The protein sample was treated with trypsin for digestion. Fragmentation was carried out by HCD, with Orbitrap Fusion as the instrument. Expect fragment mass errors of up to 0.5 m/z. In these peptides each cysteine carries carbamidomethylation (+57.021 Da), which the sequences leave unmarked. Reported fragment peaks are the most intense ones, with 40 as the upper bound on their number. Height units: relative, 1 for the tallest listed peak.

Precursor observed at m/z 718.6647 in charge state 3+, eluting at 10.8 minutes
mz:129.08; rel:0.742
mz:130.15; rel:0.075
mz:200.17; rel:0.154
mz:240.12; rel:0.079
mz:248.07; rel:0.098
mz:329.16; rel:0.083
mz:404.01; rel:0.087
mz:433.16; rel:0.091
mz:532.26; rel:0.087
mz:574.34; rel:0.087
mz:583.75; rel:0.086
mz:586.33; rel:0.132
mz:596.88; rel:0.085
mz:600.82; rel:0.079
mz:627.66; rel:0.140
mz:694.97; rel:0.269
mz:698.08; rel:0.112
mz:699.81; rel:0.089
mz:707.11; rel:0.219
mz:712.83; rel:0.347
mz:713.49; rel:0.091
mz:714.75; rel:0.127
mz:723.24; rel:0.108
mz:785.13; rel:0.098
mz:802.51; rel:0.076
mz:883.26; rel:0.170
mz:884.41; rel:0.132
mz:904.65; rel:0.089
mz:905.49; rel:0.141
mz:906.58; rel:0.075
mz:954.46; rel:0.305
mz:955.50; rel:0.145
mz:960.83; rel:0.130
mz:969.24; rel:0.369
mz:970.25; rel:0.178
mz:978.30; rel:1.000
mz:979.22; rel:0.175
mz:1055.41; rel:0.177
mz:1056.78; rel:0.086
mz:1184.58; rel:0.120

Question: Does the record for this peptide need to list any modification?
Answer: No.

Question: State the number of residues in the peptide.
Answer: Length: 19 residues.

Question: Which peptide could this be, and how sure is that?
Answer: AKEQEKAGQETACQDTMTK
Confidence: firm
Also possible: none close

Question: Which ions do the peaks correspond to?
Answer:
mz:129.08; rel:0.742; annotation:y1-H2O
mz:130.15; rel:0.075; annotation:unknown
mz:200.17; rel:0.154; annotation:b2
mz:240.12; rel:0.079; annotation:unknown
mz:248.07; rel:0.098; annotation:y2
mz:329.16; rel:0.083; annotation:b3
mz:404.01; rel:0.087; annotation:unknown
mz:433.16; rel:0.091; annotation:unknown
mz:532.26; rel:0.087; annotation:unknown
mz:574.34; rel:0.087; annotation:unknown
mz:583.75; rel:0.086; annotation:y10-H2O(2+)
mz:586.33; rel:0.132; annotation:b5
mz:596.88; rel:0.085; annotation:unknown
mz:600.82; rel:0.079; annotation:b11(2+)
mz:627.66; rel:0.140; annotation:unknown
mz:694.97; rel:0.269; annotation:y18(3+)
mz:698.08; rel:0.112; annotation:unknown
mz:699.81; rel:0.089; annotation:unknown
mz:707.11; rel:0.219; annotation:unknown
mz:712.83; rel:0.347; annotation:p-H2O(3+)
mz:713.49; rel:0.091; annotation:unknown
mz:714.75; rel:0.127; annotation:unknown
mz:723.24; rel:0.108; annotation:y6
mz:785.13; rel:0.098; annotation:y14(2+)
mz:802.51; rel:0.076; annotation:unknown
mz:883.26; rel:0.170; annotation:y7
mz:884.41; rel:0.132; annotation:unknown
mz:904.65; rel:0.089; annotation:unknown
mz:905.49; rel:0.141; annotation:unknown
mz:906.58; rel:0.075; annotation:unknown
mz:954.46; rel:0.305; annotation:y8
mz:955.50; rel:0.145; annotation:y8 iso1
mz:960.83; rel:0.130; annotation:unknown
mz:969.24; rel:0.369; annotation:y17-H2O(2+) or y17-NH3(2+)
mz:970.25; rel:0.178; annotation:unknown
mz:978.30; rel:1.000; annotation:y17(2+)
mz:979.22; rel:0.175; annotation:unknown
mz:1055.41; rel:0.177; annotation:y9
mz:1056.78; rel:0.086; annotation:unknown
mz:1184.58; rel:0.120; annotation:y10